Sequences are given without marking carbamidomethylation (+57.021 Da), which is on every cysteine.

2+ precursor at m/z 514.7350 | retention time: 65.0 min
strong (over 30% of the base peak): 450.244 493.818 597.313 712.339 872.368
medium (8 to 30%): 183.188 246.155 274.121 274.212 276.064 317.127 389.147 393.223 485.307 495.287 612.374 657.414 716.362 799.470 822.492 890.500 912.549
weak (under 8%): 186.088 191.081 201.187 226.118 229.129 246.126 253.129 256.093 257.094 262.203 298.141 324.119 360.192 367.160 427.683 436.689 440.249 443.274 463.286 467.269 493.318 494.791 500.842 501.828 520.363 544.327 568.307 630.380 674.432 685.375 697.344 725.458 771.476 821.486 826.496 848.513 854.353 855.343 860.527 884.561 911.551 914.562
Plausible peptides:
- (carb)-LCDFGFAR - confident
PTMs: carbamylation on the N-terminus; Elemental formula: C45H65N13O13S; Theoretical neutral mass: 1027.4546 Da; Backbone bonds with an ion: 7 of 7; Stretches of unproven order: none
Fragment matches:
y2-NH3+: 229.129
y2+: 246.155
int CD: 276.064
b2+: 317.127
y3+: 393.223
y7-H2O++: 427.683
y7++: 436.689
y4+: 450.244
y5+: 597.313
y6+: 712.339
b7+: 854.353
y7-NH3+: 855.343
y7+: 872.368

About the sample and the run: Sample from Homo sapiens. Sample details: strain: BT-474; material: cultured breast cancer cells; extract: full proteome, hydrophilic strong anion exchange fractionation; fraction: 8. Digest: trypsin. Peptides were fragmented with HCD.